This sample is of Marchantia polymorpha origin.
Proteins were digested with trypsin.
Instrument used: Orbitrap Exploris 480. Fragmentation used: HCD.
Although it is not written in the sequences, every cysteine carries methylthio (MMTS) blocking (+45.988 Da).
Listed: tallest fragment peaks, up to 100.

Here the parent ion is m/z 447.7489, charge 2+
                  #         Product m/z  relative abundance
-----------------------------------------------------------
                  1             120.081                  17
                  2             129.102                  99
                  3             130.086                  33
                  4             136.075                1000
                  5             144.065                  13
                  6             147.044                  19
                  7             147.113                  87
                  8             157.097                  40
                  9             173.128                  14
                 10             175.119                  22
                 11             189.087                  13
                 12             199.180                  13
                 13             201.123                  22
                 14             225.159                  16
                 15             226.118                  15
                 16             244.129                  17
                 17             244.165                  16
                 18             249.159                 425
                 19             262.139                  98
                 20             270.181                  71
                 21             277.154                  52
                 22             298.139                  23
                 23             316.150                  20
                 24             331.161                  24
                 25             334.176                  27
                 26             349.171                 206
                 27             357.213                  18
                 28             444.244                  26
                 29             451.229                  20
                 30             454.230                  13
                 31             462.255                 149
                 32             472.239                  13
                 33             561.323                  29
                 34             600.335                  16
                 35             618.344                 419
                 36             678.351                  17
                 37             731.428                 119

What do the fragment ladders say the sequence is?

Precursor: m/z 447.7489; charge: 2+; neutral mass: 893.483 Da.

y ladder as read from the C-terminus, with water plus a proton (19.018) as the base:
y1 147.113: +128.095 = K
y2 262.139: +115.026 = D
y3 349.171: +87.032 = S
y4 462.255: +113.084 = L/I
y5 561.323: +99.068 = V
y6 618.344: +57.021 = G
y7 731.428: +113.084 = L/I
Spacing between the final y ion and MH+: 163.06 = Y

Reading the b ions from the N-terminus, with a proton (1.007) as the start:
b2 277.154: +276.147 = possibly L/I + Y (order not shown)
b3 334.176: +57.022 = G

Match: YLGVLSDK, calculated mass 893.486 Da. The masses do not tell L from I, so that choice is not read from the ladders.

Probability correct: 99%
Matched peaks: 129.102 is y1-H2O; 130.086 is y1-NH3; 136.075 is imm Y; 147.113 is y1; 157.097 is int GV; 173.128 is int LS-CO; 201.123 is int LS; 244.129 is y2-H2O; 249.159 is a2; 262.139 is y2; 270.181 is int LGV; 277.154 is b2; 298.139 is int LSD-H2O; 316.150 is int LSD; 331.161 is y3-H2O; 334.176 is b3; 349.171 is y3; 357.213 is y7-H2O^2; 444.244 is y4-H2O; 462.255 is y4; 561.323 is y5; 600.335 is y6-H2O; 618.344 is y6; 731.428 is y7